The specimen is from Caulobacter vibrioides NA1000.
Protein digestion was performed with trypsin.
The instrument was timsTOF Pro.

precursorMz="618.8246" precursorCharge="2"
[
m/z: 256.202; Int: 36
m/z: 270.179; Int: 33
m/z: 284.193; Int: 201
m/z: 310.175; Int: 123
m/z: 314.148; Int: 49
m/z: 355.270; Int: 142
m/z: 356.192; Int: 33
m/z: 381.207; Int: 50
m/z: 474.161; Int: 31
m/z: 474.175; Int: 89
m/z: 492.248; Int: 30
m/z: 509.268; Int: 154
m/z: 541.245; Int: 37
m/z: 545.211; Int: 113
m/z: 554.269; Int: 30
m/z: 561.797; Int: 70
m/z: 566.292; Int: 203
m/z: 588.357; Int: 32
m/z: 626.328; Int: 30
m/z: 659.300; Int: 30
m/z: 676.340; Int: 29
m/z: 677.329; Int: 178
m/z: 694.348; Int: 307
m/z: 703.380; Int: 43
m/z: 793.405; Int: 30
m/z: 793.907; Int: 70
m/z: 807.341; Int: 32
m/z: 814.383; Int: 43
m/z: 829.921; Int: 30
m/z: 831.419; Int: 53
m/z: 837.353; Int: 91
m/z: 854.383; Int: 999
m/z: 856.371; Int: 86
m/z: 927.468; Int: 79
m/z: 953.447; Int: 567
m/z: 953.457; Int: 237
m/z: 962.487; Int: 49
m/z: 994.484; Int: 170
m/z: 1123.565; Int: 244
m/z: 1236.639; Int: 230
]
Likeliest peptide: LGIVC(+57.02)QGQAYK
Probability correct: 0.99
PTMs: carbamidomethylation on C5; Elemental formula: C54H89N15O16S; Explained intensity: 71%; Bonds covered: 8 of 10; Protein match: 2-oxoacid ferredoxin oxidoreductase Vor (vor, A0A0H3CCR2); Taxon: Caulobacter vibrioides; Order taken from the database: G2-I3, Y10-K11
Peaks accounted for: 256.202: a_3, 270.179: internal GIV, 284.193: b_3, 310.175: y_2, 381.207: y_3, 474.175: internal C(+57.02)QGQ, 492.248: y_4-NH3, 509.268: y_4, 566.292: y_5, 677.329: y_6-NH3, 694.348: y_6, 837.353: y_7-NH3, 854.383: y_7, 927.468: b_9, 953.447: y_8, 1123.565: y_10, 1236.639: p